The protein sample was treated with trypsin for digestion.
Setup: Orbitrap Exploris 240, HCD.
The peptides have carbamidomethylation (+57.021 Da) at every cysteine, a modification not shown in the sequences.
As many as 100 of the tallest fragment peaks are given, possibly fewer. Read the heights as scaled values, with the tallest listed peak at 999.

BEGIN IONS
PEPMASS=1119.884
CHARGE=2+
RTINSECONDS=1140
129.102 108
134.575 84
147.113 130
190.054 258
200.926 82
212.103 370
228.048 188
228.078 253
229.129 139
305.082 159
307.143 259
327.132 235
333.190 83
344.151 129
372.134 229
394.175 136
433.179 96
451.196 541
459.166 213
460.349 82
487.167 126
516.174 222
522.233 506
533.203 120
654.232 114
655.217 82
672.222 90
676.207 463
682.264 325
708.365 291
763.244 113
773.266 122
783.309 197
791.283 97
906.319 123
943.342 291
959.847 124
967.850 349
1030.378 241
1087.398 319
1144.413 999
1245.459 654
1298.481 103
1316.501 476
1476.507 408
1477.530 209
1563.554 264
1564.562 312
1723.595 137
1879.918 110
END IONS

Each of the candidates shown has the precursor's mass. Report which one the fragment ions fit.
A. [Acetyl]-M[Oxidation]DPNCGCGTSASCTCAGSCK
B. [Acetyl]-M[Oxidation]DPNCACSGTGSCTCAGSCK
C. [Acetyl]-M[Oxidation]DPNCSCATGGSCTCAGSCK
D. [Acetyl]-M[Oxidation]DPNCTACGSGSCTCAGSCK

The peptide is [Acetyl]-M[Oxidation]DPNCSCATGGSCTCAGSCK (C). How many b and y ions does each candidate match? 16 for A, 18 for B, 21 for C and 17 for D.

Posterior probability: 99%
What each peak is: 147.113 y(1); 307.143 y(2); 394.175 y(3); 451.196 y(4); 522.233 y(5); 682.264 y(6); 783.309 y(7); 943.342 y(8); 1030.378 y(9); 1087.398 y(10); 1144.413 y(11); 1245.459 y(12); 1316.501 y(13); 1563.554 y(15); 1723.595 y(16); 967.850 y(18)++; 190.054 b(1); 305.082 b(2); 516.174 b(4); 676.207 b(5); 763.244 b(6); 129.102 y(1)-H2O; 433.179 y(4)-H2O; 1298.481 y(13)-H2O; 212.103 int PN; 327.132 int DPN; 372.134 int PNC; 459.166 int PNCS; 1564.562 y(15) iso1